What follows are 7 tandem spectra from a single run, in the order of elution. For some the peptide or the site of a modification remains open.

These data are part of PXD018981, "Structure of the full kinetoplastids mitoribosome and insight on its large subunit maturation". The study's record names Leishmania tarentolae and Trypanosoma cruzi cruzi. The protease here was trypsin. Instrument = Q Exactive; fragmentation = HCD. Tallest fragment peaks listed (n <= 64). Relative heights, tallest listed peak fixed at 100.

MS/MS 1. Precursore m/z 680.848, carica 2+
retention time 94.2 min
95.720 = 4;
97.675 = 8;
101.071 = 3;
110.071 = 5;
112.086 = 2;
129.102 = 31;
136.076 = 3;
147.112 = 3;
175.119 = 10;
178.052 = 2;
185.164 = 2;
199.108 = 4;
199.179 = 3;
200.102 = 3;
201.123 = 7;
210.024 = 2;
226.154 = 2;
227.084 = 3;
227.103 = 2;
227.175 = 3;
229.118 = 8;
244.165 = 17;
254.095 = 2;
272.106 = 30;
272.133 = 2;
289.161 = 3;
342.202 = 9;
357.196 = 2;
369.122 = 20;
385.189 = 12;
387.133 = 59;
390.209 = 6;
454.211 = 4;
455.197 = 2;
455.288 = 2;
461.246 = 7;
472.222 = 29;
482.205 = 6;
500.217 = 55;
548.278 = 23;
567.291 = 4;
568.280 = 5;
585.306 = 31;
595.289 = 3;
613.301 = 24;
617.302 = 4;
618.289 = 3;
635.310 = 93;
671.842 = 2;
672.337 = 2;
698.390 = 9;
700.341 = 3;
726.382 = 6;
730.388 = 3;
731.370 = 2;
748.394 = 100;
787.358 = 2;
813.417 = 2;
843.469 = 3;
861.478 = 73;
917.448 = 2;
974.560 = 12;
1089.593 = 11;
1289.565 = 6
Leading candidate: C(pyrocam)KDILLSSATNR
Assignment confidence: moderate, 75%
Ions assigned: y1 +R 175.119, y2 +N 289.161, y3 +T 390.209, y4 +A 461.246, y5 +S 548.278, y6 +S 635.310, y7 +L 748.394, y8 +L 861.478, y9 +I 974.560, y10 +D 1089.593, b2 +C(pyrocam)K 272.106, b3 +D 387.133, b4 +I 500.217, b5 +L 613.301, b6 +L 726.382, b7 +S 813.417, y2-17 272.133, y6-18 617.302, y6-17 618.289, y7-18 730.388, y7-17 731.370, y8-18 843.469, b2-18 254.095, b3-18 369.122, b4-18 482.205, b5-18 595.289, a4 472.222, a5 585.306, a6 698.390, prec-18(2+) 671.842, prec-17(2+) 672.337, internal IL-28 199.179, internal LS 201.123, internal IL 227.175, internal DI 229.118, internal DIL 342.202, internal DILL 455.288, imm. R-17 112.086

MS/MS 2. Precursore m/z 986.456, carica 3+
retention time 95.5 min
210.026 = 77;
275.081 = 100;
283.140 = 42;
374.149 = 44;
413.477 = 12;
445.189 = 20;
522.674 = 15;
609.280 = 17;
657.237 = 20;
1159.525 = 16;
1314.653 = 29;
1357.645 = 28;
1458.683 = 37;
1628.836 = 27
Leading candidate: NC(cam)VASTTATTSSFAVTPDHFQSSSPVEK as its M+1 isotope
Assignment confidence: low, 60%
Ions assigned: y12 1357.645, y13 +T 1458.683, b2 +NC(cam) 275.081, b3 +V 374.149, b4 +A 445.189

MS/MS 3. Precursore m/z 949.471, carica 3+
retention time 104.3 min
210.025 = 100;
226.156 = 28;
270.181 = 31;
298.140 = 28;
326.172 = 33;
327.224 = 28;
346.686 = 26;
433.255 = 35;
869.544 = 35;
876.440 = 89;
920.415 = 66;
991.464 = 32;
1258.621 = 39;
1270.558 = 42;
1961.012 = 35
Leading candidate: YRIPSQMPKFDGPAPVAAPQN(deam)MNSTK
Assignment confidence: very low, 30%
Close rivals: YRIPSQMPKFDGPAPVAAPQNMN(deam)STK - very low, 25%; YRIPSQMPKFDGPAPVAAPQ(deam)NMNSTK - very low, 5%
These differ only in where the modification sits.
Ions assigned (top candidate): y8 920.415, y9 +A 991.464, y12 +PVA 1258.621, b3 +YRI 433.255, b7 876.440, internal PK 226.156

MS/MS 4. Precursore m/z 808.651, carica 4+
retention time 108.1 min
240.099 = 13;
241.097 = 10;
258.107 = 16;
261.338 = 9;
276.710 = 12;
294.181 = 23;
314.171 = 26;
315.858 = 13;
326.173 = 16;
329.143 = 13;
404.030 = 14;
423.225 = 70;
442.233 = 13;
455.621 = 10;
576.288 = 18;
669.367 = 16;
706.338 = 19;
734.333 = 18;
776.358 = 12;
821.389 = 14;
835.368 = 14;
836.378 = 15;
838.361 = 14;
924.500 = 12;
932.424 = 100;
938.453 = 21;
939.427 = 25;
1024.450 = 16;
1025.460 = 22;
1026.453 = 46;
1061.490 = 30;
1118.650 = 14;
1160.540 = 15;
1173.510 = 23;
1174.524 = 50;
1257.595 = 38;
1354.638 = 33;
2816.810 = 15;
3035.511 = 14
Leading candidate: RMELEQQRIEASQYLPPVEPTAEQAC(cam)R as its M+2 isotope
Assignment confidence: high, 90%
Elemental formula: C136H221N41O46S2; Bonds covered: 7 of 26; Protein match: Uncharacterized protein (LtaPh_1405600, A0A640KBY1); Species: Leishmania tarentolae
Ions assigned: y6 734.333, y7 +T 835.368, y8 +P 932.424, y10 +VE 1160.540, y11 +P 1257.595, y12 +P 1354.638, y24(3+) 938.453, internal PPV 294.181, internal IEA 314.171, internal PVE 326.173, internal AEQ 329.143, internal PPVE 423.225, y7 isotope 836.378

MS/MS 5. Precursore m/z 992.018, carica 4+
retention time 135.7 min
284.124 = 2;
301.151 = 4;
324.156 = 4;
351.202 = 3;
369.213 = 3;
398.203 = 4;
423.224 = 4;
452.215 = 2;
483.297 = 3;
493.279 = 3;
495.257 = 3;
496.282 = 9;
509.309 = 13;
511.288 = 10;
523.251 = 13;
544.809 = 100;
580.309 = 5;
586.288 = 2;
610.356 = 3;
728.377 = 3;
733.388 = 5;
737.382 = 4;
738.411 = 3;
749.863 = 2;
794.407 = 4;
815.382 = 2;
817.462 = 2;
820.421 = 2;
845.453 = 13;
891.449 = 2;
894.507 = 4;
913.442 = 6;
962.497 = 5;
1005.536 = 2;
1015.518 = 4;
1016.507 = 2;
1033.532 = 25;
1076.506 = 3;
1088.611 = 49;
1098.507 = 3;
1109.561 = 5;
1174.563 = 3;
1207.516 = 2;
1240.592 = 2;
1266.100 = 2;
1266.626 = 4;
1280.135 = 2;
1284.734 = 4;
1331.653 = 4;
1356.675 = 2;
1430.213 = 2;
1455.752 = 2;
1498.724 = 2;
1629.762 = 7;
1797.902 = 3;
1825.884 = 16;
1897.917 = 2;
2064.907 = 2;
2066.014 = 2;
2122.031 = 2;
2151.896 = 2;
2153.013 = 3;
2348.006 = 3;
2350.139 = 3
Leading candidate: AAASPLPEGPAAPPEVYMPFHPFVGM(ox)PVPPGVQTPPAPK as its M+3 isotope
Assignment confidence: low, 50%
Close rivals: AAASPLPEGPAAPPEVYM(ox)PFHPFVGMPVPPGVQTPPAPK as its M+3 isotope - low, 40%
These differ only in where the modification sits.
Protein match: Dnaj-like protein (LtaPh_3011400, A0A640KMY6); Species: Leishmania tarentolae
Ions assigned (top candidate): y5 509.309, y6 +T 610.356, y7 +Q 738.411, y9 +GV 894.507, y10(2+) +P 496.282, y11 +P 1088.611, y11(2+) 544.809, y13 +PV 1284.734, b4 301.151, b5 +P 398.203, b6 +L 511.288, b8 +PE 737.382, b9 +G 794.407, b10 +P 891.449, b11 +A 962.497, b12 +A 1033.532, b15 +PPE 1356.675, b16 +V 1455.752, b6-18 493.279, b12-18 1015.518, a12 1005.536, internal PEG 284.124, internal PPE 324.156, internal VPPG 351.202, internal ASPL 369.213, internal PPEV 423.224, internal PEGPA 452.215, internal PEGPAA 523.251, internal PPGVQT 580.309, internal PPEVY 586.288

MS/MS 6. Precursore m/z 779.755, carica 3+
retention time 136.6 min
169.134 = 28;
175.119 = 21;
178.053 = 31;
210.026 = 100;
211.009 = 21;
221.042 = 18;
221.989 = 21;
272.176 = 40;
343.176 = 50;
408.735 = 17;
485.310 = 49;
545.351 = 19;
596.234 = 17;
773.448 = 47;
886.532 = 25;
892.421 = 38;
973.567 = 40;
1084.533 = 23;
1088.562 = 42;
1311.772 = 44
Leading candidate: FGTPREGFPVFQSILDELKR as its M+1 isotope
Assignment confidence: high, 90%
Elemental formula: C108H166N28O30; Bonds covered: 7 of 19; Protein match: Uncharacterized protein (LtaPh_1912651, A0A640KEC3); Species: Leishmania tarentolae
Ions assigned: y1 +R 175.119, y4 +ELK 545.351, y6 +LD 773.448, y7 +I 886.532, y8 +S 973.567, b8 892.421, b10 +PV 1088.562

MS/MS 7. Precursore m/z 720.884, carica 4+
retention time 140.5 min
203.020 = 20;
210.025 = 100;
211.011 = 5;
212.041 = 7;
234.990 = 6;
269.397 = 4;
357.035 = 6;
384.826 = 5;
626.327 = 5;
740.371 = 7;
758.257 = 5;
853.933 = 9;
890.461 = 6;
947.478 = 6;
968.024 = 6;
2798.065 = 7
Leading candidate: LGIEDYQKLIQVLDASWGSSTMLRR as its M+1 isotope
Assignment confidence: low, 60%
Ions assigned: y11(2+) 626.327, y13(2+) +LD 740.371, y15(2+) +QV 853.933, b8 947.478, y8-17 890.461